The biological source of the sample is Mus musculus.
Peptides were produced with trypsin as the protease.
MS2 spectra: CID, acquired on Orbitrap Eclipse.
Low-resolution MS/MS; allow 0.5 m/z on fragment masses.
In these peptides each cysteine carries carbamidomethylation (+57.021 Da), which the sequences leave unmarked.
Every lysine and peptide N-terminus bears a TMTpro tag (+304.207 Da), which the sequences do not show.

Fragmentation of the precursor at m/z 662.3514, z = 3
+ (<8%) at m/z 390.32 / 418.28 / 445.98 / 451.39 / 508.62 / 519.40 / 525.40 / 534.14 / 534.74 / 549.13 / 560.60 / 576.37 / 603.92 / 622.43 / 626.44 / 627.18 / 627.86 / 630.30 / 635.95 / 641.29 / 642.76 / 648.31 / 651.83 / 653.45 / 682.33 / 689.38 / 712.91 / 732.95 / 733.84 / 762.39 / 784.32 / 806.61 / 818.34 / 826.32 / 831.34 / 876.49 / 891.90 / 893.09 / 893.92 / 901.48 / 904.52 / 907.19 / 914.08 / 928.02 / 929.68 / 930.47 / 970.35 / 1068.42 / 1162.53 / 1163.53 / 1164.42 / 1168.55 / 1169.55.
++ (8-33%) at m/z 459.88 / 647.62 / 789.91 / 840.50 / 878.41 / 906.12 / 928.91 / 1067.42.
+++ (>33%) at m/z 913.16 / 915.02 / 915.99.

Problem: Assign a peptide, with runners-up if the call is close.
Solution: LTGWRPGSGFTNTMR 99%

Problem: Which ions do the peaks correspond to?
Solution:
m/z 418.28: b1
m/z 459.88: b5++
m/z 519.40: b2
m/z 576.37: b3
m/z 682.33: b10++
m/z 732.95: b11++
m/z 762.39: b4
m/z 784.32: y14++
m/z 789.91: b12++
m/z 826.32: y7
m/z 840.50: b13++
m/z 901.48: b5-NH3
m/z 906.12: b14++
m/z 913.16: y8
m/z 914.08: y8 isotope
m/z 970.35: y9
m/z 1067.42: y10
m/z 1068.42: y10 isotope

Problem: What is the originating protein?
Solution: Pyruvate kinase PKM (Pkm, P52480), residues 512 to 526.